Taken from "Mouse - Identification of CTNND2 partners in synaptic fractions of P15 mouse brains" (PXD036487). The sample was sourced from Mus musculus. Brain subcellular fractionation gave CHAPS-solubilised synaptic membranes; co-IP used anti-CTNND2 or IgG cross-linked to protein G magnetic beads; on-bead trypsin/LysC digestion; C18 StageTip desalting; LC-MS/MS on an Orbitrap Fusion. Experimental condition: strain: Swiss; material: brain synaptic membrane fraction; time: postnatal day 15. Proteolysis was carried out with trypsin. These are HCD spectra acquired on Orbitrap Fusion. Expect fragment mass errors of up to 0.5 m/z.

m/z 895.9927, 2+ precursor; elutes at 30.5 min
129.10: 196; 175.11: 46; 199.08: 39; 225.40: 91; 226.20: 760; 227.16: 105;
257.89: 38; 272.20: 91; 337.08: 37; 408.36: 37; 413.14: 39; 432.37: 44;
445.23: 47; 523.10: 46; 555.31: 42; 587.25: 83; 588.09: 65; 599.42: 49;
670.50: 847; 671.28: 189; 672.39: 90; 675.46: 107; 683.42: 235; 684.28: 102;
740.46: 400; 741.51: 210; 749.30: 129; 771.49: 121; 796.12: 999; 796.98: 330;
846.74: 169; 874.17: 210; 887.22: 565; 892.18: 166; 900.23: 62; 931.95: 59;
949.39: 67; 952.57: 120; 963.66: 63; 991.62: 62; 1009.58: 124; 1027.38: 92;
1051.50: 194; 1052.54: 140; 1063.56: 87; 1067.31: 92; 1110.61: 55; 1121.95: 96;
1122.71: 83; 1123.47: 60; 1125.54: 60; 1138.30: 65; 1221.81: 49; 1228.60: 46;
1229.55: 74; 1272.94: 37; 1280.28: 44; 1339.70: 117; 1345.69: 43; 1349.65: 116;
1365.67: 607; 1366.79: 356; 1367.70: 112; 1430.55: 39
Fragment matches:
y(1): 175.11
b(4)-H2O: 408.36
y(3)-H2O: 413.14
y(11)²⁺: 599.42
y(13)²⁺: 683.42
y(6): 740.46
y(6) M+1: 741.51
y(15)²⁺: 796.12
y(16)²⁺: 846.74
precursor-H2O²⁺: 887.22
y(8): 952.57
y(9)-H2O: 991.62
y(9): 1009.58
b(11): 1051.50
b(11) M+1: 1052.54
y(10): 1110.61
y(13): 1365.67
y(13) M+1: 1366.79
ID: VTPKPASTGPDPLVQQR, 0.99
Molecular formula: C78H131N23O25
Share of listed intensity explained: 44%
Organism: Mus musculus